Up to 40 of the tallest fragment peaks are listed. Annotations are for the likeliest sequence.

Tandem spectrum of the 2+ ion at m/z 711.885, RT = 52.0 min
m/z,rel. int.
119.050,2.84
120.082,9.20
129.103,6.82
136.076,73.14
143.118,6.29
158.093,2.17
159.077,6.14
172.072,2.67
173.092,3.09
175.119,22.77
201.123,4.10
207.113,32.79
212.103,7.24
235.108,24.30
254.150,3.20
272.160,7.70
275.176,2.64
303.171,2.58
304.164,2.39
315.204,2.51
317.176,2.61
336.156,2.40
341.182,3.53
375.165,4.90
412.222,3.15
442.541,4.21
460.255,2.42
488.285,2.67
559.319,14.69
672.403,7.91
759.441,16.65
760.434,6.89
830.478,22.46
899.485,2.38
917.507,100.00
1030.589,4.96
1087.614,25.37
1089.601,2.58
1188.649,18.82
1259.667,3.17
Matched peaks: 175.119 (y_1 +R), 304.164 (y_2 +E), 488.285 (y_4 +LA), 559.319 (y_5 +A), 672.403 (y_6 +L), 759.441 (y_7 +S), 830.478 (y_8 +A), 917.507 (y_9 +S), 1030.589 (y_10 +I), 1087.614 (y_11 +G), 1188.649 (y_12 +T), 235.108 (b_2 +YA), 336.156 (b_3 +T), 158.093 (y_1-NH3), 899.485 (y_9-H2O), 375.165 (b_4-H2O), 207.113 (a_2), 159.077 (int. TG), 173.092 (int. AT), 201.123 (int. IS), 254.150 (int. TGI-H2O), 272.160 (int. TGI), 136.076 (imm. Y)
Putative peptide: YATGISASLALAER (99%)
Calculated monoisotopic mass: 1421.7514 Da; Intensity explained: 85%; Bond coverage: 11 of 13; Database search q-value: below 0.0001; Measured neutral mass: 1421.755 Da

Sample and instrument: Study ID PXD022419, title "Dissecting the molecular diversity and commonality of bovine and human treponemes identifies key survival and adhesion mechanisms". Sample details: material: cell pellet. The peptides result from digestion with trypsin. The experiment used Q Exactive as its mass spectrometer.